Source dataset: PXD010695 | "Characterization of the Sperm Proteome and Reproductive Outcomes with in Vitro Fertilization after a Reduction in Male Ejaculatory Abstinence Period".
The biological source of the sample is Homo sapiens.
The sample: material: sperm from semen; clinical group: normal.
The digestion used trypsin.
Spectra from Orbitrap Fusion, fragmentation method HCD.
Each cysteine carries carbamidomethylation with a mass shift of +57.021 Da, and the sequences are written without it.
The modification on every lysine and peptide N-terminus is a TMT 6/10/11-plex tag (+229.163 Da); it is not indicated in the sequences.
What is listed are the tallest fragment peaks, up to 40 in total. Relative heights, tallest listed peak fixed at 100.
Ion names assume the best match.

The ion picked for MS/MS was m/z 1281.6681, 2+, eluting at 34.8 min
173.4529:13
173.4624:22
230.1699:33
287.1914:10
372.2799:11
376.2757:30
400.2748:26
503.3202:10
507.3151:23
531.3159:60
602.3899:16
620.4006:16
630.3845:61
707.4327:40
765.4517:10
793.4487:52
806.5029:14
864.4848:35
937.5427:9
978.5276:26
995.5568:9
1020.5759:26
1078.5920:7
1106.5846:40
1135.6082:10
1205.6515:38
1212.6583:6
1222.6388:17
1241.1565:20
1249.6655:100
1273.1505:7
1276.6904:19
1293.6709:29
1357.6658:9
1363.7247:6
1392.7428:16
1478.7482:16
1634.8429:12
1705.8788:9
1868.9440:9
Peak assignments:
  376.2757 y1
  507.3151 y2
  620.4006 y3
  707.4327 y4
  806.5029 y5
  937.5427 y6
  1357.6658 y10
  287.1914 b1
  400.2748 b2
  531.3159 b3
  630.3845 b4
  793.4487 b5
  864.4848 b6
  978.5276 b7
  1106.5846 b8
  1205.6515 b9
  1276.6904 b10
  1363.7247 b11
  1478.7482 b12
  602.3899 y3-H2O
  1020.5759 y7-CH4SO
  1135.6082 y8-CH4SO
  1222.6388 y9-CH4SO
  1293.6709 y10-CH4SO
  1392.7428 y11-CH4SO
  1634.8429 y13-CH4SO
  1705.8788 y14-CH4SO
  1868.9440 y15-CH4SO
  372.2799 a2
  503.3202 a3
  765.4517 a5
  1078.5920 a8
  1249.6655 parent-CH4SO^2
  1273.1505 parent-NH3^2
  230.1699 cleaved tag
Best hit: GLMVYANQVASDM[+15.9949]MVSLMK (confidence 95%)
PTMs: oxidation on M13
Elemental formula: C105[13C]8H190N24[15N]2O32S4
Calculated monoisotopic mass: 2561.3131 Da
Mass error: +3.3 ppm
Bonds covered: 18 of 18
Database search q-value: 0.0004
Protein match: A-kinase anchor protein 4 (AKAP4, Q5JQC9)
Position in protein: 332-350
Species: Homo sapiens
Precursor neutral mass: 2561.322 Da